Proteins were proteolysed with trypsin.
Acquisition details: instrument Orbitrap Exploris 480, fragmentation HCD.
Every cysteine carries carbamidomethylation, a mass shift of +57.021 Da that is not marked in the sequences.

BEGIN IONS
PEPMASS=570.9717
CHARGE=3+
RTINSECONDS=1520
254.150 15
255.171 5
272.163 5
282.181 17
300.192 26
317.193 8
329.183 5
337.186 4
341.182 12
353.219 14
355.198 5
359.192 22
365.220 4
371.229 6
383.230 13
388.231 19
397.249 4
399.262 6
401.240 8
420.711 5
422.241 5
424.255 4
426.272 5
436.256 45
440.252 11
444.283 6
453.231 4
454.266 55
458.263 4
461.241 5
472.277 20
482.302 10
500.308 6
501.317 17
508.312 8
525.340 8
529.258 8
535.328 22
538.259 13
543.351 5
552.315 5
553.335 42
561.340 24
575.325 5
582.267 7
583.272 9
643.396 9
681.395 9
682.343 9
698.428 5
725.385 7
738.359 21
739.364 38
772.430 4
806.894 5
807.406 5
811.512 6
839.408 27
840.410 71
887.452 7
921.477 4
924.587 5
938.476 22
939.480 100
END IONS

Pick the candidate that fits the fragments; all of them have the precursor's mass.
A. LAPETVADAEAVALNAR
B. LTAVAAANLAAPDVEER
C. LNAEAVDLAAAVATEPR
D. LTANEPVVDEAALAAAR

D fits best.

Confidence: 0.99
Identified fragments: y3 at 317.193 | y4 at 388.231 | y5 at 501.317 | y7 at 643.396 | y8 at 772.430 | y9 at 887.452 | b5 at 529.258 | b7 at 725.385 | b9 at 939.480 | b9-H2O at 921.477